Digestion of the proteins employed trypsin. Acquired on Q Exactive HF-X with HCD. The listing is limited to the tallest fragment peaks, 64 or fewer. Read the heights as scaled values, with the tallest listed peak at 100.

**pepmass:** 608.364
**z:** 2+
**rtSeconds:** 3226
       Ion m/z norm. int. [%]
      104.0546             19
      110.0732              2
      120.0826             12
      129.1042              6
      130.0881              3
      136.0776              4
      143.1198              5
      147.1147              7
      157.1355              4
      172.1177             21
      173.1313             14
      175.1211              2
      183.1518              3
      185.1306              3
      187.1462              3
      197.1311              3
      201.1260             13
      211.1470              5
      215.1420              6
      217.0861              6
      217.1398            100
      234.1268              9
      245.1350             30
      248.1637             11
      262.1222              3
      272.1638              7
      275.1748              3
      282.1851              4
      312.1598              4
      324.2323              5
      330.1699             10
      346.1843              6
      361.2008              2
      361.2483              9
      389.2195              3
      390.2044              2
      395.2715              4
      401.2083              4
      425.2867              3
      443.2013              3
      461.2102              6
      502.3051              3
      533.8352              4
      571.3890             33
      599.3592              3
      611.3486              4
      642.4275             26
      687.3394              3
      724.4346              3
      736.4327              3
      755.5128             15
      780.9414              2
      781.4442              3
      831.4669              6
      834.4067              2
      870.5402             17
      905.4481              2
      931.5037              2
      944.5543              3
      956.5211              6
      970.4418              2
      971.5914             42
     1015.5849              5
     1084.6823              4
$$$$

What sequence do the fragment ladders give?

The precursor appears at m/z 608.364 with charge 2+; its neutral mass is 1214.713 Da.

Reading from the C-terminal end, the y series starts at water plus a proton (19.018):
y1 147.1147: +128.0969 = K
y2 248.1637: +101.0490 = T
y3 361.2483: +113.0846 = L/I
y5 571.3890: +210.1407 = perhaps L/I + P (order unknown)
y6 642.4275: +71.0385 = A
y7 755.5128: +113.0853 = L/I
y8 870.5402: +115.0274 = D
y9 971.5914: +101.0512 = T
y10 1084.6823: +113.0909 = L/I
MH+ exceeds the last y ion by 131.04, corresponding to M

b-ion series, N-terminus onward, starting at 1.007 (a proton):
b2 245.1350: +244.1277 = perhaps F + P, or L/I + M (order unknown)
b3 346.1843: +101.0493 = T
b4 461.2102: +115.0259 = D

The steps fix MLTDLA<gap 210.1407>LTK, where a mass stands for residues that they leave open. Read L as L or I.

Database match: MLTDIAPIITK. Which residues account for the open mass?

PI accounts for the 210.1407 gap (calc. 210.137).
Its calculated mass is 1214.694 Da, and the precursor gives 1214.713.

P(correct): 0.99
Peak identities:
217.1398: a2
971.5914: y9
571.3890: y5
245.1350: b2
642.4275: y6
104.0546: imm(M)
870.5402: y8
755.5128: y7
248.1637: y2
330.1699: int(LTD)
361.2483: y3
147.1147: y1
129.1042: y1-H2O
215.1420: int(LT)
346.1843: b3
217.0861: int(TD)
461.2102: b4
211.1470: int(PI)
324.2323: int(PII)
157.1355: int(IA-CO)
401.2083: int(TDIA)
282.1851: int(IAP)
395.2715: int(IAPI)
312.1598: int(LTD-H2O)
1084.6823: y10
533.8352: y10-H2O^2
183.1518: int(PI-CO)
130.0881: y1-NH3
599.3592: precursor-H2O^2
185.1306: int(IA)
197.1311: int(LT-H2O)
187.1462: int(LT-CO)
443.2013: b4-H2O